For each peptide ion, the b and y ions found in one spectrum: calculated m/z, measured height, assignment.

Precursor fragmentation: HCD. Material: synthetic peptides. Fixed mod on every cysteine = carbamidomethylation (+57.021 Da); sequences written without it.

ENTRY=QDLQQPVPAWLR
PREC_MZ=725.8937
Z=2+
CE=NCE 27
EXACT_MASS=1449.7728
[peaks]
175.119 ... 3 (y1)
244.093 ... 10 (b2)
288.203 ... 3 (y2)
357.177 ... 17 (b3)
419.750 ... 1 (y7(2+))
474.282 ... 3 (y3)
483.780 ... 1 (y8(2+))
485.235 ... 12 (b4)
545.319 ... 1 (y4)
547.809 ... 1 (y9(2+))
604.351 ... 1 (y10(2+))
613.294 ... 10 (b5)
642.372 ... 35 (y5)
710.347 ... 1 (b6)
741.441 ... 3 (y6)
809.415 ... 4 (b7)
838.493 ... 100 (y7)
966.552 ... 27 (y8)
1094.611 ... 12 (y9)
1207.695 ... 4 (y10)
1276.668 ... 1 (b11)

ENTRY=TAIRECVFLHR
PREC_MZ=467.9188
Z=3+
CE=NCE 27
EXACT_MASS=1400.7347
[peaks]
156.593 ... 2 (y2(2+))
173.092 ... 16 (b2)
175.119 ... 10 (y1)
213.135 ... 4 (y3(2+))
286.669 ... 9 (y4(2+))
312.178 ... 18 (y2)
366.179 ... 7 (b6(2+))
415.713 ... 2 (b7(2+))
416.218 ... 1 (y6(2+))
425.262 ... 29 (y3)
489.247 ... 1 (b8(2+))
558.790 ... 14 (y8(2+))
571.320 ... 2 (b5)
572.330 ... 45 (y4)
614.319 ... 1 (b10(2+))
615.332 ... 100 (y9(2+))
650.851 ... 42 (y10(2+))
671.399 ... 5 (y5)
731.350 ... 18 (b6)
830.419 ... 15 (b7)
831.429 ... 7 (y6)
960.472 ... 1 (y7)
977.487 ... 5 (b8)
1090.571 ... 1 (b9)

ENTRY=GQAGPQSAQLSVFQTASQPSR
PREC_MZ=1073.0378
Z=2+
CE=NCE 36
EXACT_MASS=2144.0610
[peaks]
175.119 ... 15 (y1)
186.087 ... 21 (b2)
257.124 ... 8 (b3)
262.151 ... 1 (y2)
314.146 ... 7 (b4)
359.204 ... 63 (y3)
411.199 ... 5 (b5)
487.262 ... 11 (y4)
539.257 ... 5 (b6)
574.294 ... 21 (y5)
626.289 ... 2 (b7)
645.331 ... 26 (y6)
697.326 ... 5 (b8)
746.379 ... 36 (y7)
874.438 ... 33 (y8)
1021.506 ... 74 (y9)
1120.575 ... 35 (y10)
1207.607 ... 100 (y11)
1320.691 ... 65 (y12)
1448.749 ... 52 (y13)
1519.786 ... 40 (y14)
1606.818 ... 45 (y15)
1734.877 ... 4 (y16)
1831.930 ... 5 (y17)
1888.951 ... 2 (y18)

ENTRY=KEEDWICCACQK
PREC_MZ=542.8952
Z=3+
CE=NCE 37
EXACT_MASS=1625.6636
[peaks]
147.113 ... 17 (y1)
258.145 ... 43 (b2)
275.171 ... 17 (y2)
333.639 ... 4 (y5(2+))
344.650 ... 5 (b5(2+))
387.187 ... 34 (b3)
413.654 ... 13 (y6(2+))
435.202 ... 59 (y3)
502.214 ... 41 (b4)
506.239 ... 57 (y4)
666.270 ... 72 (y5)
688.294 ... 94 (b5)
801.378 ... 22 (b6)
826.300 ... 100 (y6)
939.385 ... 4 (y7)
961.408 ... 2 (b7)

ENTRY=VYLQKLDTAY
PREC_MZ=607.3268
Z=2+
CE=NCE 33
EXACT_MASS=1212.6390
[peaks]
182.081 ... 94 (y1)
253.118 ... 21 (y2)
263.139 ... 100 (b2)
376.223 ... 12 (b3)
476.261 ... 5 (y8(2+))
504.282 ... 6 (b4)
582.277 ... 3 (y5)
710.372 ... 42 (y6)
745.461 ... 8 (b6)
838.430 ... 30 (y7)
860.488 ... 15 (b7)
951.515 ... 64 (y8)
961.535 ... 11 (b8)
1032.572 ... 9 (b9)
1114.578 ... 15 (y9)

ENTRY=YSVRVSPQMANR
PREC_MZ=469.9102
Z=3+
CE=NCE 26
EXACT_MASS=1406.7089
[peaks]
175.119 ... 5 (y1)
246.123 ... 4 (y4(2+))
251.103 ... 11 (b2)
253.640 ... 2 (b4(2+))
289.162 ... 7 (y2)
303.174 ... 2 (b5(2+))
346.690 ... 11 (b6(2+))
350.171 ... 14 (b3)
358.679 ... 28 (y6(2+))
360.199 ... 39 (y3)
395.216 ... 10 (b7(2+))
402.195 ... 1 (y7(2+))
459.246 ... 10 (b8(2+))
491.239 ... 80 (y4)
506.272 ... 5 (b4)
524.766 ... 2 (b9(2+))
529.780 ... 7 (y9(2+))
579.314 ... 53 (y10(2+))
605.341 ... 9 (b5)
619.298 ... 20 (y5)
622.830 ... 100 (y11(2+))
692.373 ... 51 (b6)
716.351 ... 14 (y6)
803.383 ... 2 (y7)
902.451 ... 1 (y8)
917.484 ... 19 (b8)

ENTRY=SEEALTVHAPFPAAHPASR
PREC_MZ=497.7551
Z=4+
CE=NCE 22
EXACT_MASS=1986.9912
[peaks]
215.624 ... 1 (y4(2+))
217.082 ... 33 (b2)
237.130 ... 1 (y7(3+))
269.480 ... 1 (y8(3+))
284.154 ... 2 (y5(2+))
319.672 ... 1 (y6(2+))
346.124 ... 6 (b3)
350.854 ... 1 (y10(3+))
403.717 ... 7 (y8(2+))
417.162 ... 3 (b4)
420.220 ... 3 (y12(3+))
430.241 ... 7 (y4)
434.214 ... 1 (b8(2+))
453.242 ... 3 (y13(3+))
469.733 ... 2 (b9(2+))
477.251 ... 3 (y9(2+))
486.925 ... 14 (y14(3+))
520.260 ... 1 (b15(3+))
524.620 ... 15 (y15(3+))
525.778 ... 7 (y10(2+))
530.246 ... 1 (b5)
548.299 ... 31 (y16(3+))
561.296 ... 4 (y11(2+))
567.300 ... 2 (y5)
591.313 ... 100 (y17(3+))
629.826 ... 5 (y12(2+))
634.327 ... 4 (y18(3+))
638.337 ... 1 (y6)
679.360 ... 1 (y13(2+))
729.884 ... 1 (y14(2+))
806.427 ... 1 (y8)

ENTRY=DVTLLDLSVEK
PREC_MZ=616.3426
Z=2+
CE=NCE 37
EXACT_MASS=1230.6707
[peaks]
147.113 ... 18 (y1)
215.103 ... 90 (b2)
276.155 ... 45 (y2)
316.150 ... 74 (b3)
375.224 ... 26 (y3)
429.234 ... 24 (b4)
458.771 ... 1 (y8(2+))
462.256 ... 52 (y4)
542.318 ... 5 (b5)
575.340 ... 90 (y5)
657.345 ... 4 (b6)
690.367 ... 66 (y6)
803.451 ... 100 (y7)
916.535 ... 32 (y8)
1017.583 ... 43 (y9)

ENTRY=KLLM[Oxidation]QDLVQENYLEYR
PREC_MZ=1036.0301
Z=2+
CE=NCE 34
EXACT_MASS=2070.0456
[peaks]
175.119 ... 36 (y1)
242.186 ... 12 (b2)
338.182 ... 66 (y2)
355.270 ... 25 (b3)
467.225 ... 22 (y3)
580.309 ... 19 (y4)
743.372 ... 15 (y5)
745.391 ... 12 (b6)
746.379 ... 4 (b12(2+))
857.415 ... 47 (y6)
957.544 ... 6 (b8)
986.458 ... 43 (y7)
1114.516 ... 100 (y8)
1213.585 ... 78 (y9)
1326.669 ... 64 (y10)
1441.696 ... 48 (y11)
1569.754 ... 44 (y12)
1716.790 ... 7 (y13)
1829.874 ... 4 (y14)

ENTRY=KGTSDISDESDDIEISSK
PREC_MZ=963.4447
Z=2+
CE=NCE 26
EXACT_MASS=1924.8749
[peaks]
147.113 ... 8 (y1)
234.145 ... 32 (y2)
321.177 ... 100 (y3)
434.261 ... 55 (y4)
489.230 ... 49 (b5)
563.304 ... 48 (y5)
602.314 ... 46 (b6)
625.755 ... 9 (b12(2+))
676.388 ... 50 (y6)
746.818 ... 17 (b14(2+))
791.415 ... 17 (y7)
804.373 ... 49 (b8)
899.397 ... 32 (y17(2+))
933.416 ... 28 (b9)
993.474 ... 9 (y9)
1122.516 ... 13 (y10)
1135.475 ... 42 (b11)
1237.543 ... 29 (y11)
1250.502 ... 51 (b12)
1324.575 ... 56 (y12)
1363.586 ... 15 (b13)
1437.659 ... 35 (y13)
1492.629 ... 33 (b14)
1605.713 ... 41 (b15)

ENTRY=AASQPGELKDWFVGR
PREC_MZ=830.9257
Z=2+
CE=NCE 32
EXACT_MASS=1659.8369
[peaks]
143.081 ... 23 (b2)
175.119 ... 4 (y1)
230.114 ... 8 (b3)
232.140 ... 10 (y2)
331.209 ... 5 (y3)
358.172 ... 6 (b4)
454.243 ... 1 (y7(2+))
455.225 ... 1 (b5)
478.277 ... 7 (y4)
510.785 ... 1 (y8(2+))
512.246 ... 1 (b6)
575.306 ... 1 (y9(2+))
603.817 ... 4 (y10(2+))
641.289 ... 2 (b7)
652.343 ... 94 (y11(2+))
664.357 ... 34 (y5)
716.373 ... 2 (y12(2+))
754.373 ... 2 (b8)
759.889 ... 12 (y13(2+))
779.383 ... 18 (y6)
795.407 ... 4 (y14(2+))
907.478 ... 16 (y7)
997.495 ... 4 (b10)
1020.562 ... 16 (y8)
1149.605 ... 4 (y9)
1183.574 ... 1 (b11)
1206.627 ... 14 (y10)
1303.679 ... 100 (y11)
1429.711 ... 1 (b13)
1431.738 ... 1 (y12)
1518.770 ... 2 (y13)

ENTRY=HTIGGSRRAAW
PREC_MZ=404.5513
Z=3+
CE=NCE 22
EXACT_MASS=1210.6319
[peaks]
205.097 ... 4 (y1)
239.114 ... 11 (b2)
276.134 ... 1 (y2)
352.198 ... 1 (b3)
430.728 ... 5 (y8(2+))
487.270 ... 44 (y9(2+))
503.272 ... 1 (y4)
504.278 ... 2 (b10(2+))
537.794 ... 100 (y10(2+))

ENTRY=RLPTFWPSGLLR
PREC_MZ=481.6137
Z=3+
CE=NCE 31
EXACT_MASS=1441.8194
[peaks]
175.119 ... 9 (y1)
270.192 ... 2 (b2)
288.203 ... 2 (y2)
321.700 ... 37 (y6(2+))
401.224 ... 3 (b6(2+))
401.287 ... 2 (y3)
414.740 ... 1 (y7(2+))
458.309 ... 14 (y4)
468.293 ... 15 (b4)
545.341 ... 37 (y5)
615.361 ... 78 (b5)
642.393 ... 100 (y6)
801.441 ... 23 (b6)
828.473 ... 4 (y7)

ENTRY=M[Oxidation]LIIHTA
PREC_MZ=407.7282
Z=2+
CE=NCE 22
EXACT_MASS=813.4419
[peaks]
191.103 ... 26 (y2)
261.127 ... 46 (b2)
277.668 ... 6 (y5(2+))
312.681 ... 7 (b5(2+))
328.162 ... 36 (y3)
363.204 ... 15 (b6(2+))
374.211 ... 43 (b3)
441.246 ... 61 (y4)
487.295 ... 6 (b4)
554.330 ... 100 (y5)
624.354 ... 13 (b5)
667.414 ... 23 (y6)
725.401 ... 2 (b6)